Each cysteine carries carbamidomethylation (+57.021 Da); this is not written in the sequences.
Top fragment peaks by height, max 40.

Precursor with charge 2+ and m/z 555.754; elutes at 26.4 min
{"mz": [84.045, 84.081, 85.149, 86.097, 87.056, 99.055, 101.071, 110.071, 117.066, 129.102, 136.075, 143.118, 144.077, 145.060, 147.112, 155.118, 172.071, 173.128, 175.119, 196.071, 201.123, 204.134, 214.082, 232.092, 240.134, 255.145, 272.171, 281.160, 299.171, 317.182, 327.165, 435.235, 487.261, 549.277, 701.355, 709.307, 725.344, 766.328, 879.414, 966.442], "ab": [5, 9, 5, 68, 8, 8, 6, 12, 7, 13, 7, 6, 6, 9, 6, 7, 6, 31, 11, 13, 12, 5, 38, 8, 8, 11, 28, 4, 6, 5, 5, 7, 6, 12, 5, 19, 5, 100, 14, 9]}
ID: GSSLGCNYPR
How sure: 99%
Theoretical neutral mass: 1109.4924 Da
Bonds covered: 8 of 9
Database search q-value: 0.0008
Observed mass: 1109.493 Da
Cleavage: one end was not made by the enzyme
Ions assigned:
- 86.10: immonium L/I
- 87.06: immonium N
- 117.07: a_2
- 136.08: immonium Y
- 145.06: b_2
- 173.13: internal-SL-CO
- 175.12: y_1
- 201.12: internal-SL
- 214.08: b_3-H2O
- 232.09: b_3
- 255.15: y_2-NH3
- 272.17: y_2
- 327.17: b_4-H2O
- 435.24: y_3
- 549.28: y_4
- 709.31: y_5
- 766.33: y_6
- 879.41: y_7
- 966.44: y_8

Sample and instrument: Runs compare knockout and wild-type samples across two acquisition batches. The later batch pairs liver and lung samples from individual knockout and wild-type animals; the earlier batch splits samples into H and L groups. Protein cleavage by trypsin. How were the ions fragmented? By HCD.